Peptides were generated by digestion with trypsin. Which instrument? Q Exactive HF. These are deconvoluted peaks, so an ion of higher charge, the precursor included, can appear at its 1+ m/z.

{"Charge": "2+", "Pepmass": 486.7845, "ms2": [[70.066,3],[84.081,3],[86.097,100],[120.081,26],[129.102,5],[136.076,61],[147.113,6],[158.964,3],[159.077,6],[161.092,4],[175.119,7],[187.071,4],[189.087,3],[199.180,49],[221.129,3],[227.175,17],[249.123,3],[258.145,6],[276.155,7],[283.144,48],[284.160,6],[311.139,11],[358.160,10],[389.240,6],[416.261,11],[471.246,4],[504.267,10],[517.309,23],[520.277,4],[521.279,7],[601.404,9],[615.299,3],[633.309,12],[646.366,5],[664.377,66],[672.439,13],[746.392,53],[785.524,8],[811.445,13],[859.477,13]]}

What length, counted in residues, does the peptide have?
8 amino acid residues.

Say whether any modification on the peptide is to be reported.
No, none.

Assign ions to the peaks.
- y_1 +K, 147.113
- y_2 +E, 276.155
- y_3 +L, 389.240
- y_4 +D, 504.267
- y_5 +E, 633.309
- y_6 +L, 746.392
- y_7 +L, 859.477
- b_2 +LL, 227.175
- y_1-18, 129.102
- y_2-18, 258.145
- y_5-18, 615.299
- a_2, 199.180
- int LED, 358.160
- int LLED, 471.246
- K-17 immonium, 84.081
- L/I immonium, 86.097

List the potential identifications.
LLLEDLEK 99%

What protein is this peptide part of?
ATP-binding protein (NCAV_1017, A0A2K5ARH3), residues 859 to 866.

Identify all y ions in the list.
y1, y2, y3, y4, y5, y6 and y7.

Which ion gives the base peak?
Ion: L/I immonium. m/z: 86.097. Corresponds to the immonium ion of leucine or isoleucine.

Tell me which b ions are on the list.
b2.